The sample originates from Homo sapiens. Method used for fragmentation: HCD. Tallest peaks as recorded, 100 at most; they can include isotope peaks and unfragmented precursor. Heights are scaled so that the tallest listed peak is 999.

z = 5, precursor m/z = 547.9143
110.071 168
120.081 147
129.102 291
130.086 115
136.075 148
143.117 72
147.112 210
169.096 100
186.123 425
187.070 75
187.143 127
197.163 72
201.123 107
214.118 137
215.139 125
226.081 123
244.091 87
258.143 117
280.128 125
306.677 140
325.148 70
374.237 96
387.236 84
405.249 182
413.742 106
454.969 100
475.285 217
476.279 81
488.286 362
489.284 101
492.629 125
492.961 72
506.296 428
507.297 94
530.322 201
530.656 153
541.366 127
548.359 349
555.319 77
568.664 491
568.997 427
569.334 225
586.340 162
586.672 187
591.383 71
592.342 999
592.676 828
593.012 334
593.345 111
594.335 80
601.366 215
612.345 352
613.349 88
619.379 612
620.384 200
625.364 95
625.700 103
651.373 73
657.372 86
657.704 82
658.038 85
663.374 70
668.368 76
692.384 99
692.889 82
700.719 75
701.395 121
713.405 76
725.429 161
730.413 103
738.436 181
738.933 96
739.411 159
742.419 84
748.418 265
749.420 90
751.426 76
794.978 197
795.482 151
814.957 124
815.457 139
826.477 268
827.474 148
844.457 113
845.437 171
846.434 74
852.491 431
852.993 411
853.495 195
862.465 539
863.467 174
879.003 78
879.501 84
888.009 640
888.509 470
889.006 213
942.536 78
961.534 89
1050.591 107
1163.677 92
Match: KYLTLENVADLVRPSPLTLHTVQK
ID confidence: very high
Elemental formula: C124H207N33O36 | Error: -1.1 ppm | Share of listed intensity explained: 81% | Stretches of unproven order: K1-L3, V12-L17, V22-Q23
What each peak is:
147.112	y1
374.237	y3
475.285	y4
612.345	y5
306.677	y5²⁺
725.429	y6
826.477	y7
413.742	y7²⁺
738.436	y13²⁺
492.629	y13³⁺
794.978	y14²⁺
530.322	y14³⁺
852.491	y15²⁺
568.664	y15³⁺
888.009	y16²⁺
592.342	y16³⁺
625.364	y17³⁺
663.374	y18³⁺
405.249	b3
506.296	b4
619.379	b5
748.418	b6
862.465	b7
961.534	b8
129.102	y1-H2O
130.086	y1-NH3
258.143	y2-NH3
594.335	y5-H2O
879.003	y16-H2O²⁺
387.236	b3-H2O
488.286	b4-H2O
601.366	b5-H2O
730.413	b6-H2O
844.457	b7-H2O
845.437	b7-NH3
591.383	a5
186.123	NV-CO internal
187.070	AD internal
187.143	LT-CO internal
201.123	TV internal
214.118	NV internal
215.139	LT internal
226.081	EN-H2O internal
244.091	EN internal
110.071	immonium H
136.075	immonium Y
492.961	y13³⁺ isotope
507.297	b4 isotope
530.656	y14³⁺ isotope
568.997	y15³⁺ isotope
569.334	y15³⁺ 2nd isotope
592.676	y16³⁺ isotope
593.012	y16³⁺ 2nd isotope
593.345	y16³⁺ 3rd isotope
613.349	y5 isotope
620.384	b5 isotope
625.700	y17³⁺ isotope
738.933	y13²⁺ isotope
749.420	b6 isotope
795.482	y14²⁺ isotope
827.474	y7 isotope
846.434	b7-NH3 isotope
852.993	y15²⁺ isotope
853.495	y15²⁺ 2nd isotope
863.467	b7 isotope
879.501	y16-H2O²⁺ isotope
888.509	y16²⁺ isotope
889.006	y16²⁺ 2nd isotope